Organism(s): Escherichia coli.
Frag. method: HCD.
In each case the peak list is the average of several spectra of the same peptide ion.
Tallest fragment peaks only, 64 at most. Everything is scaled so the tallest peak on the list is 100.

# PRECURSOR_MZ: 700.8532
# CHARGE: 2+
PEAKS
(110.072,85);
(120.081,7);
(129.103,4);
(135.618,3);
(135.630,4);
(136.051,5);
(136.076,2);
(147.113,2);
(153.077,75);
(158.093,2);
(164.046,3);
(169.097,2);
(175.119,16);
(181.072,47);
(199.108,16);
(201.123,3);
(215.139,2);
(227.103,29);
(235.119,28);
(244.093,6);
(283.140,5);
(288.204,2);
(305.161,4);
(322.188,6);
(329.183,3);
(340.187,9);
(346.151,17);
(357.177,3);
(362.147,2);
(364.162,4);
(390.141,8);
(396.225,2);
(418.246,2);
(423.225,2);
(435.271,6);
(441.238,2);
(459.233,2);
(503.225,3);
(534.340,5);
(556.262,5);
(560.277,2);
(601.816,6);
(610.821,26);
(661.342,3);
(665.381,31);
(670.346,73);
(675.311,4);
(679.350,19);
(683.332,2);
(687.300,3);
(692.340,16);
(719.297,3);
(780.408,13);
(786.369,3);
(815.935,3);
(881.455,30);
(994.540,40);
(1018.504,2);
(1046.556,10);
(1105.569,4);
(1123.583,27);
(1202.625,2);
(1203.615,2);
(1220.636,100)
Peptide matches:
- [Carbamyl]-HPELTDMVIFR, probability 99%
Mods: carbamylation on the N-terminus
Molecular formula: C62H97N17O18S
Matched intensity: 73%
From protein: Isocitrate dehydrogenase [NADP] (icd, P08200)
Residues: 143-153
Peak annotations:
imm H 110.072
imm F 120.081
a1 153.077
y1-NH3 158.093
y1 175.119
b1 181.072
int PE-CO 199.108
int LT 215.139
int PE 227.103
y2-NH3 305.161
y2 322.188
int PEL 340.187
y3-NH3 418.246
y3 435.271
int PELT 441.238
int DMVI 459.233
y4 534.340
int PELTD 556.262
y10-H2O²⁺ 601.816
y10²⁺ 610.821
y5 665.381
int PELTDM 687.300
prec-NH3²⁺ 692.340
y6 780.408
y7 881.455
y8 994.540
y9-H2O 1105.569
y9 1123.583
y10-H2O 1202.625
y10-NH3 1203.615
y10 1220.636